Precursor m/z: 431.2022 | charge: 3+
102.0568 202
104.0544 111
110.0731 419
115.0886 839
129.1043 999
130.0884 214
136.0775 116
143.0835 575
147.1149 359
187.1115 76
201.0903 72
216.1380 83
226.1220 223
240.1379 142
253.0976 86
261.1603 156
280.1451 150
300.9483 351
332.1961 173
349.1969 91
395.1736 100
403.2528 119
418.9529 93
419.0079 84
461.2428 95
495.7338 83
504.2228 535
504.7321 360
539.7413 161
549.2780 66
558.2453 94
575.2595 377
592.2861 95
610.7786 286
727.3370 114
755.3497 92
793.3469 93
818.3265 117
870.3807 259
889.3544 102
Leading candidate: AAAAHDYMEANK (confident)
Mods: none
Formula: C54H82N16O19S
Monoisotopic mass: 1290.5663 Da
Error: +14.3 ppm
Intensity explained: 74%
Bonds covered: 11 of 11
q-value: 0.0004
Neutral mass: 1290.585 Da
Peak annotations:
mz,ion
102.06,E immonium
104.05,M immonium
110.07,H immonium
115.09,a2+
129.10,y1-H2O+
130.09,y1-NH3+
136.08,Y immonium
143.08,b2+
147.11,y1+
201.09,internal EA
253.10,internal HD
261.16,y2+
280.15,internal AAH
332.20,y3+
395.17,internal AAHD
461.24,y4+
504.22,y8++
539.74,y9++
575.26,y10++
592.29,y5+
610.78,y11++
755.35,y6+
870.38,y7+

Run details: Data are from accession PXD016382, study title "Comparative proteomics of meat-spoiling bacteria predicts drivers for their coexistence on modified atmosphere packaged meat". Cells lysed in 8 M urea by bead beating, reduced (DTT), alkylated (chloroacetamide), trypsin digested, desalted; nanoLC C18 50 min gradient on Q Exactive HF-X, DDA, HCD, positive mode, label-free quantification. Conditions of this sample: material: bacterial cells; medium: meat simulation medium; time: exponential growth phase. Protein digestion was performed with trypsin. Which instrument and fragmentation? Q Exactive HF-X and HCD.